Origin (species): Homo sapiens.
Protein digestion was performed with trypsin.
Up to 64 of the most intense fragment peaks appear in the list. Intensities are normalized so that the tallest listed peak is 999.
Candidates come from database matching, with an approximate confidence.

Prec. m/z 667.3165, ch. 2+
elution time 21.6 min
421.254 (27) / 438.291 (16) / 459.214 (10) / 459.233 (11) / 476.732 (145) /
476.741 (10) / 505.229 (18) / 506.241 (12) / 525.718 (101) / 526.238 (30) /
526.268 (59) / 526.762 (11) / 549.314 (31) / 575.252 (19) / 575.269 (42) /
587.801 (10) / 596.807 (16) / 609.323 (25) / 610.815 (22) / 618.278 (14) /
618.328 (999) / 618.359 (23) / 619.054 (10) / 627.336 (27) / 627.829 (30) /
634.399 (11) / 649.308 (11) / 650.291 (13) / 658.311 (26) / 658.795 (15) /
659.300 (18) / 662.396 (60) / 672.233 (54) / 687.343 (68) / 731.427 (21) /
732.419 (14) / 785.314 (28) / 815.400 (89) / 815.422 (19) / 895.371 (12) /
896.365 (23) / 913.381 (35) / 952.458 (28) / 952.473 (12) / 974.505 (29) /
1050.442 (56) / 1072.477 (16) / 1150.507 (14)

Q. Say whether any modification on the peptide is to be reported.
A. Yes. To report: phosphorylation on S7.

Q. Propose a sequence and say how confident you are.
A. {"ALVHQLS[Phospho]NESR": "98%"}

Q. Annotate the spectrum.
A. b4 = 421.25, y8-98^2 = 476.73, y4 = 505.23, y8^2 = 525.72, y9-98^2 = 526.27, b5 = 549.31, y9^2 = 575.25, p-98^2 = 618.33, a6 = 634.40, p-18^2 = 658.31, p-17^2 = 658.80, p-17^2+i = 659.30, b6 = 662.40, y5 = 672.23, y6-98 = 687.34, b7-98 = 731.43, y6 = 785.31, y7-98 = 815.40, y7-18 = 895.37, y7 = 913.38, y8-98 = 952.46, b9-98 = 974.51, y8 = 1050.44, b9 = 1072.48

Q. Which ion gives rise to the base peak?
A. m/z 618.328 is identified as p-98^2, representing the whole peptide after loss of phosphoric acid.

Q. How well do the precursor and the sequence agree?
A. The calculated m/z is 667.3166, so the error is -0.2 ppm.

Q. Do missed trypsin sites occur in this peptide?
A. No.